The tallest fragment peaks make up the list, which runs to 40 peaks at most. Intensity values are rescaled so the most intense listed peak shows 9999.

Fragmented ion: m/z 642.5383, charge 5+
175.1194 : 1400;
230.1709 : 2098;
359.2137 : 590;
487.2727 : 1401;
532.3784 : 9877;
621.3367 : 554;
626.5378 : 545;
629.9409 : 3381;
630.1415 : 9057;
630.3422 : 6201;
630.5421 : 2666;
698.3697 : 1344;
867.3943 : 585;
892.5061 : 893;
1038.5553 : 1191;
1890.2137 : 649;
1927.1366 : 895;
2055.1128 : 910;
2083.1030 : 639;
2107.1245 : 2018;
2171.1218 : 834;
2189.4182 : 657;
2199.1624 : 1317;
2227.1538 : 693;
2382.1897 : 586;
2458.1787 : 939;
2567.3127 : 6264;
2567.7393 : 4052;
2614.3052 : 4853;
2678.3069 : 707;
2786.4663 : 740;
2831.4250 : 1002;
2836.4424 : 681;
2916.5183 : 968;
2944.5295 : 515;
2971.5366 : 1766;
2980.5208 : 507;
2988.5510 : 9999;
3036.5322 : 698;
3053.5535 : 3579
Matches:
1. [TMT6plex]-EAGPNPSRPTSWK[TMT6plex]SEGSM[Oxidation]STDK[TMT6plex]R, 0.90
Theoretical neutral mass: 3207.6551 Da
Precursor error: +0.0 ppm
Matched intensity: 28%
Backbone bonds with an ion: 8 of 22
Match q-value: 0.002
Order taken from the database: A2-G3, P4-N5, P6-R8, P9-E15, G16-S17, M18-D21
Peak annotations:
175.12 y1+
230.17 intact tag
359.21 b1+
487.27 b3+
532.38 y2+
698.37 b5+
1038.56 b8+
2055.11 a15+
2083.10 b15+
2107.12 y15-CH4SO+
2171.12 y15+
2199.16 a17+
2227.15 b17+
2786.47 y22-CH4SO+

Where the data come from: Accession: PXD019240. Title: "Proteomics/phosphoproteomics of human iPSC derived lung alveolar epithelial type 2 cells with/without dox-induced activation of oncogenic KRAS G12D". The sample was sourced from Homo sapiens. Sample details: strain: iPSC line with NKX2-1 GFP and SFTPC tdTomato reporters; material: iPSC-derived alveolar epithelial type 2 cells; genotype: doxycycline-inducible KRAS G12D in AAVS1; extract: whole proteome; tmt mix: doxycycline vs vehicle. The protease used was trypsin. The instrument used was Q Exactive HF-X. Note that fragments of known charge are reported as if singly charged.